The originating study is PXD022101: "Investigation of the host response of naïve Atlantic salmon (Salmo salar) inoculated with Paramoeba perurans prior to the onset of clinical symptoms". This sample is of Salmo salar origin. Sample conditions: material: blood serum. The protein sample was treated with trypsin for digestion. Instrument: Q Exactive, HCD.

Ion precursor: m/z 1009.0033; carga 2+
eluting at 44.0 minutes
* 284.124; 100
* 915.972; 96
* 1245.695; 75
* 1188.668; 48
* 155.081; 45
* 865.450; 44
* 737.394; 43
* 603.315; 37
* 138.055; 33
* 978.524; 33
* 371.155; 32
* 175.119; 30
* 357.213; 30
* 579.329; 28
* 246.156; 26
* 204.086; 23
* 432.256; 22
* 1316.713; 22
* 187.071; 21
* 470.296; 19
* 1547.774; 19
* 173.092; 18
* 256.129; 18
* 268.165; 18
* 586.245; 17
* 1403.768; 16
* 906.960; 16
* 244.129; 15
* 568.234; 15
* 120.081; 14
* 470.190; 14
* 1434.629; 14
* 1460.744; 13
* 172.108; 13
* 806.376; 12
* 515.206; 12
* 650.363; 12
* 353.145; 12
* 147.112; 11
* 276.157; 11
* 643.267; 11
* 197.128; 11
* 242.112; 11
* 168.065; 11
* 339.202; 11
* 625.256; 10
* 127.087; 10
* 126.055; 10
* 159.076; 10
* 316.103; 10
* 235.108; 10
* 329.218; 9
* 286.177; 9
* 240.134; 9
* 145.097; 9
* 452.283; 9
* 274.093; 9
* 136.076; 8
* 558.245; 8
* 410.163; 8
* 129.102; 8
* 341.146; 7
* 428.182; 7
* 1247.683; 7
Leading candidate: GEPGESGSAGPLLQSAFSVAR 0.99
Modified residues: none
Monoisotopic mass: 2015.9912 Da
Precursor error: +0.4 ppm
Backbone bonds with an ion: 14 of 20
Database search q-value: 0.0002
From protein: Complement C1q subcomponent subunit C (c1qc, A0ABM3CI90)
Taxon: Salmo salar
Order not fixed by the main ion series: G1-E2, S6-G7, S8-A9, P11-L13, S18-V19
Peak labels:
120.081 → Imm-F
127.087 → internal PG-28
155.081 → internal PG
159.076 → a2
175.119 → y1
187.071 → b2
235.108 → internal FS
246.156 → y2
256.129 → a3
268.165 → internal GPL
284.124 → b3
339.202 → internal AGPL
341.146 → b4
371.155 → internal PGES
432.256 → y4
470.190 → b5
515.206 → internal PGESGS
579.329 → y5
650.363 → y6
737.394 → y7
865.450 → y8
906.960 → y19-18^2
915.972 → y19^2
1188.668 → y11
1245.695 → y12
1403.768 → y14